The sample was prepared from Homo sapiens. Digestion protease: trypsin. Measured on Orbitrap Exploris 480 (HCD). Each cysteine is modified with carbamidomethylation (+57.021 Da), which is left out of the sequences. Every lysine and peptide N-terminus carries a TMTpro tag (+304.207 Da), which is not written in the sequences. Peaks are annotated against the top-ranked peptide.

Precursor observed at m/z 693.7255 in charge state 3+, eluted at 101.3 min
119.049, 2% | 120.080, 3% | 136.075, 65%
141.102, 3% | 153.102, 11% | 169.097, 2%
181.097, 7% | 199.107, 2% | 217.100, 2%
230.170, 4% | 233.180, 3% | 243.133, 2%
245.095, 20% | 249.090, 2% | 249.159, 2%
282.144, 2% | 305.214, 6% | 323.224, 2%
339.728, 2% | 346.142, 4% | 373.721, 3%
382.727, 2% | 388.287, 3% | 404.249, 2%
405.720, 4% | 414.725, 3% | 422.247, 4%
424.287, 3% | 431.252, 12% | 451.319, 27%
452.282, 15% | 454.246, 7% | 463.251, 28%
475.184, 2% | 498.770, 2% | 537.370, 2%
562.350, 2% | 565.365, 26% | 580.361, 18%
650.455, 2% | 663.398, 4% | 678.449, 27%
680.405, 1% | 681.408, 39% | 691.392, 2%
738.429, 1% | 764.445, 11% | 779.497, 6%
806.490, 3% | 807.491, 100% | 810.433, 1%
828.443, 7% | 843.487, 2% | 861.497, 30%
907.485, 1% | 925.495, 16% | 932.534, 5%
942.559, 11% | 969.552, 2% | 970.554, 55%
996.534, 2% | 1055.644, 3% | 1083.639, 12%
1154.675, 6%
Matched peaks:
m/z 451.319: y1+
m/z 580.361: y2+
m/z 681.408: y3+
m/z 828.443: y4+
m/z 414.725: y4++
m/z 925.495: y5+
m/z 463.251: y5++
m/z 996.534: y6+
m/z 498.770: y6++
m/z 452.282: b1+
m/z 565.365: b2+
m/z 678.449: b3+
m/z 807.491: b4+
m/z 970.554: b5+
m/z 1083.639: b6+
m/z 1154.675: b7+
m/z 562.350: y2-H2O+
m/z 663.398: y3-H2O+
m/z 764.445: y4-CH4SO+
m/z 810.433: y4-H2O+
m/z 382.727: y4-CH4SO++
m/z 405.720: y4-H2O++
m/z 861.497: y5-CH4SO+
m/z 907.485: y5-H2O+
m/z 431.252: y5-CH4SO++
m/z 454.246: y5-H2O++
m/z 932.534: y6-CH4SO+
m/z 424.287: a1+
m/z 537.370: a2+
m/z 650.455: a3+
m/z 779.497: a4+
m/z 942.559: a5+
m/z 1055.644: a6+
m/z 141.102: AP-CO internal
m/z 169.097: AP internal
m/z 217.100: PM(+15.99)-CO internal
m/z 243.133: LE internal
m/z 245.095: PM(+15.99) internal
m/z 249.090: M(+15.99)T internal
m/z 346.142: PM(+15.99)T internal
m/z 475.184: PM(+15.99)TE internal
m/z 120.080: imm(F)
m/z 136.075: imm(Y)
m/z 305.214: cleaved tag
Peptide call: FLLEYIAPM(+15.99)TEK
Reliability: 99%
Close rivals: n/a
Formula: C85[13C]14H157N15[15N]4O26S
Theoretical neutral mass: 2078.1619 Da
Precursor mass error: -3.5 ppm
Backbone bonds with an ion: 11 of 11
Protein: Procollagen-lysine,2-oxoglutarate 5-dioxygenase 1 (PLOD1, Q02809)
Precursor neutral mass: 2078.155 Da